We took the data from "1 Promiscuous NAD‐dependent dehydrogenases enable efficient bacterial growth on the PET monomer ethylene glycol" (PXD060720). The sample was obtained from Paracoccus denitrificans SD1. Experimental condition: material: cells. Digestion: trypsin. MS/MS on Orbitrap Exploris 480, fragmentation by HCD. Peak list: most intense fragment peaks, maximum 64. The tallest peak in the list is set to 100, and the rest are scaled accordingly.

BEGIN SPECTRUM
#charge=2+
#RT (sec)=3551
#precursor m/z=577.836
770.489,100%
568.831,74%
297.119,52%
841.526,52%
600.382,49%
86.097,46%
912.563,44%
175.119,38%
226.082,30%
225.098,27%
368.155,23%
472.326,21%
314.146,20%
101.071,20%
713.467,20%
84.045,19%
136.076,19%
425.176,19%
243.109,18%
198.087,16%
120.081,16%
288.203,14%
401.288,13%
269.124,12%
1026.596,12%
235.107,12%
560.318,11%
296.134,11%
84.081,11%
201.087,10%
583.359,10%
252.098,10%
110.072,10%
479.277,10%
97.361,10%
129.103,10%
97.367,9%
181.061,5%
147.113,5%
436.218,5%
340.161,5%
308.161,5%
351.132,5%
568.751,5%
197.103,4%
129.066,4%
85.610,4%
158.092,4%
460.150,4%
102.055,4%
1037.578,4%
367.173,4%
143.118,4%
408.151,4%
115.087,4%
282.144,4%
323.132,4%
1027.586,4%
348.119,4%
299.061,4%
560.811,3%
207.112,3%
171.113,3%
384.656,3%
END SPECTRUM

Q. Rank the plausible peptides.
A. QNAAGIQALLR - 99%

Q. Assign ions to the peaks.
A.
- 770.489: y_7
- 568.831: p-H2O++
- 297.119: b_3-NH3
- 841.526: y_8
- 600.382: y_5
- 86.097: imm. L/I
- 912.563: y_9
- 175.119: y_1
- 226.082: b_2-NH3
- 225.098: b_2-H2O
- 368.155: b_4-NH3
- 472.326: y_4
- 314.146: b_3
- 101.071: a_1
- 713.467: y_6
- 84.045: imm. Q-NH3
- 425.176: b_5-NH3
- 243.109: b_2
- 288.203: y_2
- 401.288: y_3
- 1026.596: y_10
- 296.134: b_3-H2O
- 583.359: y_5-NH3
- 129.066: internal-AG
- 158.092: y_1-NH3
- 367.173: b_4-H2O
- 143.118: internal-GI-CO
- 171.113: internal-GI

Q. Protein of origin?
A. aspartate transaminase (Pden_3422, A1B7J9), residues 22 to 32.

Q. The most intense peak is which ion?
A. The peak at m/z 770.489 comes from y_7, that is, the last 7 residues (GIQALLR), charge 1+.

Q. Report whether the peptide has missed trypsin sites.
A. Missed sites: 0.